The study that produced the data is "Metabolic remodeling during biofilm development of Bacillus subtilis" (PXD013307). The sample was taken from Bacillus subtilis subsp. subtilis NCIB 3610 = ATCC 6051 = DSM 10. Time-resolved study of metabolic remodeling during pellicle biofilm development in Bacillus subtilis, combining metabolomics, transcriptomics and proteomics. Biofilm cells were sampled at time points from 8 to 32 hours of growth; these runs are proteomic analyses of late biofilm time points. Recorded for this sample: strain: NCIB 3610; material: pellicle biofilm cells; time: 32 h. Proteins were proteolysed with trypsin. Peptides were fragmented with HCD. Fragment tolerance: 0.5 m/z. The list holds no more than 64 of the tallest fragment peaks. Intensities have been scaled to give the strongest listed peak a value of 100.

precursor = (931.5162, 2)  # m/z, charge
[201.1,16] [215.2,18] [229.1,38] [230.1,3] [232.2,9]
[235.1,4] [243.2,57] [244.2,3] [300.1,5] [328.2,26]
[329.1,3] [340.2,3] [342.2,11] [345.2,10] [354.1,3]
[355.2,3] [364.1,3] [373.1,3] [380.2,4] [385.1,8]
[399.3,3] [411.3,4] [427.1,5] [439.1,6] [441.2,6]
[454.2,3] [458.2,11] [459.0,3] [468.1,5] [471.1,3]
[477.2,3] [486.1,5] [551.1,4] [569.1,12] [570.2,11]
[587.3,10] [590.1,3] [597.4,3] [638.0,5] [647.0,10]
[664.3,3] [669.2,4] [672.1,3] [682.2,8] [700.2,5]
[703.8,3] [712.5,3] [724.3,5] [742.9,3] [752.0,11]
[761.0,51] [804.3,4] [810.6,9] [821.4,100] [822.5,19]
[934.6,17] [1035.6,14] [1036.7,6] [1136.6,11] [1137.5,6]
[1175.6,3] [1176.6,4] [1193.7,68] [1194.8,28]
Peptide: IEVPMVGTTIPHEIIGR
Conf.: 99%
Elemental formula: C83H140N22O24S
Calculated monoisotopic mass: 1861.0132 Da
Precursor mass error: +2.5 ppm
Intensity explained: 75%
Bonds covered: 14 of 16
Neutral mass: 1861.018 Da
Order not fixed by the main ion series: I1-E2, G16-R17
Peaks accounted for: a2 or y2-NH3 at 215.2, y2 at 232.2, b2 at 243.2, y3-NH3 at 328.2, b3 at 342.2, y3 at 345.2, a4 at 411.3, b4 at 439.1, y4 at 458.2, y4 M+1 at 459.0, y10++ at 569.1, y5 at 587.3, y11++ at 597.4, y12++ at 647.0, b6 at 669.2, y13++ at 712.5, y6 at 724.3, y14-H2O++ at 752.0, y14++ at 761.0, y7-NH3 at 804.3, y15++ at 810.6, y7 at 821.4, y7 M+1 at 822.5, y8 at 934.6, y9 at 1035.6, y9 M+1 at 1036.7, y10 at 1136.6, y10 M+1 at 1137.5, y11-H2O at 1175.6, y11-NH3 at 1176.6, y11 at 1193.7, y11 M+1 at 1194.8